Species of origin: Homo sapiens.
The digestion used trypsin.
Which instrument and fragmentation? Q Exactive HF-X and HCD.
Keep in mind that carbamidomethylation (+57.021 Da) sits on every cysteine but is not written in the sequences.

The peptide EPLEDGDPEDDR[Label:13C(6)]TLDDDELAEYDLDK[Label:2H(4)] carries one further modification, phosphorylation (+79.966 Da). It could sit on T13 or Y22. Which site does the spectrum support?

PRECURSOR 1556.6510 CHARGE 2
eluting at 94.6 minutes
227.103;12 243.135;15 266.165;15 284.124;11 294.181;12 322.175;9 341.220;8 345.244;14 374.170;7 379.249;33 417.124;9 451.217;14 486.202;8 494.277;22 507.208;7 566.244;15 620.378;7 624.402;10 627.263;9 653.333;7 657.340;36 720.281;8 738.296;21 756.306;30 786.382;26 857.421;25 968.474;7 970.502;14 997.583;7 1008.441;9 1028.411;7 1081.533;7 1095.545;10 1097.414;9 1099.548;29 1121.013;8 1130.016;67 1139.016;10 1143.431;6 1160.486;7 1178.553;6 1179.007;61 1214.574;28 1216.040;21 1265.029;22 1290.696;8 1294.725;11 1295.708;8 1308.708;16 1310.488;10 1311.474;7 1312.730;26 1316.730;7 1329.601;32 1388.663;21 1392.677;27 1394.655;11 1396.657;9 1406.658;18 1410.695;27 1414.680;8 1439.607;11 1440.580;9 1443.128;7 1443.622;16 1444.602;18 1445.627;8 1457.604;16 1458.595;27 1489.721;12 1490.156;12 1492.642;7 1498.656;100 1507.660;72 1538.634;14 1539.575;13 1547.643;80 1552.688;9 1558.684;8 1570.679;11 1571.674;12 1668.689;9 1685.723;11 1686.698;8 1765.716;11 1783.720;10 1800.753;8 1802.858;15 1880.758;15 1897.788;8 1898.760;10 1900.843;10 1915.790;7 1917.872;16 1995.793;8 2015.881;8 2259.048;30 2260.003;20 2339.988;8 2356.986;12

Checked against y(5) at 657.340, y(9) at 1099.548 and y(11) at 1329.601: T13 fits, no fit for Y22. EPLEDGDPEDDR[Label:13C(6)]T[Phospho]LDDDELAEYDLDK[Label:2H(4)], modified at T13.

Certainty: 0.99
Interpreted peaks: 266.165 = y(2); 379.249 = y(3); 494.277 = y(4); 657.340 = y(5); 786.382 = y(6); 857.421 = y(7); 970.502 = y(8); 1099.548 = y(9); 1214.574 = y(10); 1329.601 = y(11); 1900.843 = y(15); 2015.881 = y(16); 1008.441 = y(16)^2; 2356.986 = y(19); 1179.007 = y(19)^2; 1265.029 = y(21)^2; 227.103 = b(2); 756.306 = b(7); 1668.689 = b(14); 1081.533 = y(9)-H2O; 1802.858 = y(15)-H3PO4; 2339.988 = y(19)-NH3; 1130.016 = y(19)-H3PO4^2; 1216.040 = y(21)-H3PO4^2; 322.175 = b(3)-H2O; 451.217 = b(4)-H2O; 566.244 = b(5)-H2O; 738.296 = b(7)-H2O; 1457.604 = b(13)-H3PO4; 1685.723 = b(15)-H3PO4; 1800.753 = b(16)-H3PO4; 1915.790 = b(17)-H3PO4; 1507.660 = precursor-H3PO4^2; 1547.643 = precursor-H2O^2; 243.135 = LE internal; 417.124 = EDGD internal; 507.208 = YDLD internal; 627.263 = PLEDGD internal